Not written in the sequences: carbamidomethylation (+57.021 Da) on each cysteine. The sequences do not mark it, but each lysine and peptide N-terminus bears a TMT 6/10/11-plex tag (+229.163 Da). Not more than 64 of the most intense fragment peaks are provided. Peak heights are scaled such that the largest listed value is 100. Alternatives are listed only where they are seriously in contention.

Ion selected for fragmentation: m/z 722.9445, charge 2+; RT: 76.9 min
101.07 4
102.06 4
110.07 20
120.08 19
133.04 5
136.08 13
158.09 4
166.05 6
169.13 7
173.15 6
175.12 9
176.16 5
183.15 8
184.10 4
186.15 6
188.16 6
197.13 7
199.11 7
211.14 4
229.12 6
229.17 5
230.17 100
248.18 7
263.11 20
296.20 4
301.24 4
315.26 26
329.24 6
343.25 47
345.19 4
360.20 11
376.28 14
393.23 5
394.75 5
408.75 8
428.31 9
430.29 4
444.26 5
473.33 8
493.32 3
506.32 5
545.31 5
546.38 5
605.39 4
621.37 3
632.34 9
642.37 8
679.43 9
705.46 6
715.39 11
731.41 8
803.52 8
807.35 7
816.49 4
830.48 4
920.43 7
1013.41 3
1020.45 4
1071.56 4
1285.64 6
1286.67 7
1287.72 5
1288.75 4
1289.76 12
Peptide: PTVDGSLGLK
Probability correct: 0.35
Precursor neutral mass: 1443.874 Da
Peak assignments:
  230.17 whole tag
  376.28 y1
  546.38 y3
  642.37 b4
  803.52 y6

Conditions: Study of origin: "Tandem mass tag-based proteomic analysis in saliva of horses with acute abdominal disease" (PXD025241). The origin of the sample is Equus caballus. Conditions of this sample: material: saliva; mixed conditions: acute abdominal disease and healthy horses with pooled internal standard. The protein sample was treated with trypsin for digestion. Note that the instrument was Q Exactive Plus.